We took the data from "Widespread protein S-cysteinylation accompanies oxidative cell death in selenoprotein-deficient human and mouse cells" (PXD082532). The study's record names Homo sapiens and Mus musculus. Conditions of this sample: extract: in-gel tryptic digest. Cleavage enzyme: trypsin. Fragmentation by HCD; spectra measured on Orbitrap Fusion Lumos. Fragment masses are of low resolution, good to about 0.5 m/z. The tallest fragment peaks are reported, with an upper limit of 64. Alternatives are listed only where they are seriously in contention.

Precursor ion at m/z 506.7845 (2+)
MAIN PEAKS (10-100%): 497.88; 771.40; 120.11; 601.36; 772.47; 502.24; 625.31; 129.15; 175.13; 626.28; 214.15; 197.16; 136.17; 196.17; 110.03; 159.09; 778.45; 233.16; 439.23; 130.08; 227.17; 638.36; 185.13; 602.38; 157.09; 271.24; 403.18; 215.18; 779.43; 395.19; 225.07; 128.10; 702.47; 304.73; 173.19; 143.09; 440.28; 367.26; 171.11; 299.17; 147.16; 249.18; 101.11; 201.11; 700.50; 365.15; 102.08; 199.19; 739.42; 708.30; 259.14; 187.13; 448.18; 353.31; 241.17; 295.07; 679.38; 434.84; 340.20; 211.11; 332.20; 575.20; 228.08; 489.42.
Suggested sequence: QLGLVVC(nem)R (99%)
Mods: N-ethylmaleimide on C7 | Chemical formula: C44H77N13O12S | Backbone bonds with an ion: 6 of 7 | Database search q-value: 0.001 | Precursor neutral mass: 1011.554 Da
Fragment annotation: [(101.11, "a1"), (157.09, "y1-18"), (175.13, "y1"), (214.15, "a2"), (225.07, "b2-17"), (271.24, "a3"), (299.17, "b3"), (395.19, "b4-17"), (403.18, "y2"), (497.88, "prec-18^2"), (502.24, "y3"), (601.36, "y4"), (602.38, "y4+i"), (771.40, "y6"), (772.47, "y6+i")]